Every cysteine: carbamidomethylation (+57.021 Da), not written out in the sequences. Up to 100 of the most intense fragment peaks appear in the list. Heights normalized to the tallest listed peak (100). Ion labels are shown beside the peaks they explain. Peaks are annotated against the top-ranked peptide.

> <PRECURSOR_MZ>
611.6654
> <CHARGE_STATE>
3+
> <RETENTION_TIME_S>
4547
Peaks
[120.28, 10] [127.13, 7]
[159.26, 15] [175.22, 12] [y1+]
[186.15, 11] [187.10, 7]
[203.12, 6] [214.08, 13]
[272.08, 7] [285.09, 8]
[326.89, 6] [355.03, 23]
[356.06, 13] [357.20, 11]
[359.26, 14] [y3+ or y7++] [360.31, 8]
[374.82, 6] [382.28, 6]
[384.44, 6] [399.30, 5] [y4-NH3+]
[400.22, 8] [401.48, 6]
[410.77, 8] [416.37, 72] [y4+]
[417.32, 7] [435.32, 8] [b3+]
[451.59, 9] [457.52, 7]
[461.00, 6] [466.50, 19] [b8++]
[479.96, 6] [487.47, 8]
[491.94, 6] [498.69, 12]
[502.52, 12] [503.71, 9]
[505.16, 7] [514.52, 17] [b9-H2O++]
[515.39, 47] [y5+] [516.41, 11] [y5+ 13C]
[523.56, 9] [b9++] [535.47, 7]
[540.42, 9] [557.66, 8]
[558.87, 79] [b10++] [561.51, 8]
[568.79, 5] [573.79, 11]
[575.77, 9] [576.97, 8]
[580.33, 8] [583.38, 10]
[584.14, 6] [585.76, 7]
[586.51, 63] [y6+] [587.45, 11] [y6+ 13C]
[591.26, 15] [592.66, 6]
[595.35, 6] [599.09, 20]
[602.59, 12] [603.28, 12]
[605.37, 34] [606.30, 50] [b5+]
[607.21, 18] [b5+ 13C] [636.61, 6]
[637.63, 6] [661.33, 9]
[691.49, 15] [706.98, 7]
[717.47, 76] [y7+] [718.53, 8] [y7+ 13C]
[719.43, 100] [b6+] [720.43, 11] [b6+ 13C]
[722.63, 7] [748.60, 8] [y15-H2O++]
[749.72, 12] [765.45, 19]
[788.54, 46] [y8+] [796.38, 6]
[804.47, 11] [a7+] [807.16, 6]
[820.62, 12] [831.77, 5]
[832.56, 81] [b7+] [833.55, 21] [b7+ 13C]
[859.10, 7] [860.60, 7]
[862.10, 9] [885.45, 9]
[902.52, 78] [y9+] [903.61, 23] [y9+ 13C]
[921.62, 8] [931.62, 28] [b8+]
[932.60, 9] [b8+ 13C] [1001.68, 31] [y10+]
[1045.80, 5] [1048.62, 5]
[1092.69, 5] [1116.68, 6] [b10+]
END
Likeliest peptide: RYDGNILVNAMAVGLAR (99%)
Modified residues: none | Mass error: +0.9 ppm | Share of listed intensity explained: 60% | Cleavages seen: 11 of 16 | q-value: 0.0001 | Protein: Phosphoribosylformylglycinamidine synthase subunit PurL (purL, A0AAX3WEU2) | Organism: Methylorubrum extorquens | Precursor neutral mass: 1831.974 Da | Residues whose order the peaks leave open: R1-D3, G4-N5, G14-A16

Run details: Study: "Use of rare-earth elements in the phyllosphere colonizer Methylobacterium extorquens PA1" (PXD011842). In terms of species, the sample is from Methylorubrum extorquens PA1. Sample conditions: strain: PA1; material: bacterial cells; setting: in planta (Arabidopsis thaliana phyllosphere). Proteins were digested with trypsin. Instrument: Orbitrap Fusion, HCD. MS2 resolution: low (0.5 m/z tolerance).